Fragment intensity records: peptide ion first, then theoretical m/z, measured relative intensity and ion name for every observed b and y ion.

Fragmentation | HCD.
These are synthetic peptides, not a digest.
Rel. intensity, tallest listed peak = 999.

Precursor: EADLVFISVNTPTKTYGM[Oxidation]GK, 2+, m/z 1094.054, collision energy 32
peak 1399.689 I=999 "y13"
peak 528.266 I=949 "b5"
peak 429.198 I=889 "b4"
peak 316.114 I=869 "b3"
peak 998.498 I=839 "y9"
peak 675.335 I=819 "b6"
peak 1213.588 I=649 "y11"
peak 830.424 I=559 "y15++"
peak 1512.773 I=360 "y14"
peak 788.419 I=340 "b7"
peak 1099.545 I=320 "y10"
peak 1659.841 I=300 "y15"
peak 408.191 I=280 "y4"
peak 672.302 I=280 "y6"
peak 1312.657 I=280 "y12"
peak 571.254 I=200 "y5"
peak 700.348 I=190 "y13++"
peak 756.890 I=180 "y14++"
peak 879.958 I=170 "y16++"
peak 204.134 I=160 "y2"
peak 800.397 I=130 "y7"
peak 936.500 I=110 "y17++"
peak 875.451 I=90 "b8"
peak 1189.610 I=80 "b11"
peak 351.170 I=70 "y3"
peak 992.490 I=60 "b18++"
peak 994.014 I=60 "y18++"
peak 901.445 I=50 "y8"
peak 974.519 I=30 "b9"
peak 607.298 I=20 "y11++"
peak 1029.532 I=20 "y19++"
peak 1758.909 I=20 "y16"
peak 147.113 I=10 "y1"
peak 201.087 I=10 "b2"

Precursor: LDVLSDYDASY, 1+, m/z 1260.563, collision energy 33
peak 328.187 I=999 "b3"
peak 229.118 I=270 "b2"
peak 441.271 I=150 "b4"
peak 643.330 I=130 "b6"
peak 528.303 I=90 "b5"
peak 269.113 I=60 "y2"
peak 921.420 I=50 "b8"
peak 182.081 I=40 "y1"
peak 806.393 I=40 "b7"

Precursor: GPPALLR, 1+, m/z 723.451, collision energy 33
peak 175.119 I=999 "y1"
peak 436.255 I=899 "b5"
peak 323.171 I=799 "b4"
peak 549.340 I=460 "b6"
peak 155.081 I=360 "b2"
peak 252.134 I=310 "b3"
peak 666.430 I=140 "y6"

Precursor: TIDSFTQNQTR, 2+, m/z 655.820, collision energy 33
peak 1096.502 I=999 "y9"
peak 747.374 I=490 "y6"
peak 981.475 I=340 "y8"
peak 215.139 I=310 "b2"
peak 894.443 I=210 "y7"
peak 646.327 I=180 "y5"
peak 518.268 I=170 "y4"
peak 330.166 I=140 "b3"
peak 175.119 I=80 "y1"
peak 276.167 I=70 "y2"
peak 404.225 I=50 "y3"
peak 417.198 I=40 "b4"
peak 564.266 I=10 "b5"

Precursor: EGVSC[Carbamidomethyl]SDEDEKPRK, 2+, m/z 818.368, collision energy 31
peak 675.801 I=999 "y11++"
peak 400.267 I=979 "y3"
peak 1103.533 I=599 "y9"
peak 1350.595 I=549 "y11"
peak 657.404 I=490 "y5"
peak 187.071 I=370 "b2"
peak 528.362 I=370 "y4"
peak 753.846 I=360 "y13++"
peak 901.474 I=360 "y7"
peak 1263.563 I=330 "y10"
peak 772.431 I=290 "y6"
peak 745.315 I=270 "b13++"
peak 632.285 I=240 "y10++"
peak 1016.501 I=240 "y8"
peak 286.140 I=220 "b3"
peak 725.336 I=120 "y12++"
peak 373.172 I=110 "b4"
peak 979.331 I=110 "b9"
peak 735.261 I=90 "b7"
peak 1108.374 I=70 "b10"
peak 533.202 I=60 "b5"
peak 552.270 I=60 "y9++"
peak 1236.469 I=60 "b11"
peak 864.304 I=50 "b8"
peak 303.214 I=40 "y2"
peak 620.234 I=40 "b6"

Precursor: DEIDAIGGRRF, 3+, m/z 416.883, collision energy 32
peak 446.243 I=999 "y8++"
peak 388.730 I=959 "y7++"
peak 502.785 I=939 "y9++"
peak 245.077 I=310 "b2"
peak 166.086 I=120 "y1"
peak 353.211 I=120 "y6++"
peak 296.669 I=100 "y5++"
peak 567.307 I=50 "y10++"
peak 592.331 I=50 "y5"
peak 322.187 I=30 "y2"
peak 535.310 I=10 "y4"
peak 776.453 I=10 "y7"
peak 891.480 I=10 "y8"

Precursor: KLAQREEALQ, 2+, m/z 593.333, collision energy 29
peak 520.298 I=999 "b9++"
peak 147.076 I=440 "y1"
peak 944.480 I=370 "y8"
peak 463.756 I=320 "b8++"
peak 1039.589 I=320 "b9"
peak 1057.564 I=230 "y9"
peak 926.505 I=170 "b8"
peak 260.160 I=120 "y2"
peak 242.186 I=80 "b2"
peak 855.468 I=80 "b7"
peak 428.238 I=70 "b7++"
peak 873.442 I=60 "y7"
peak 745.384 I=40 "y6"
peak 597.383 I=30 "b5"
peak 726.426 I=30 "b6"
peak 313.223 I=20 "b3"
peak 331.198 I=20 "y3"

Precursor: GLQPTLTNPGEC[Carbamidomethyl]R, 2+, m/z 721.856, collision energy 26
peak 1144.542 I=999 "y10"
peak 572.774 I=739 "y10++"
peak 618.266 I=280 "y5"
peak 833.357 I=230 "y7"
peak 299.171 I=190 "b3"
peak 171.113 I=150 "b2"
peak 732.309 I=140 "y6"
peak 946.441 I=90 "y8"
peak 636.804 I=80 "y11++"
peak 1047.489 I=60 "y9"
peak 335.150 I=40 "y2"
peak 610.356 I=30 "b6"
peak 711.404 I=20 "b7"
peak 825.446 I=20 "b8"
peak 396.224 I=10 "b4"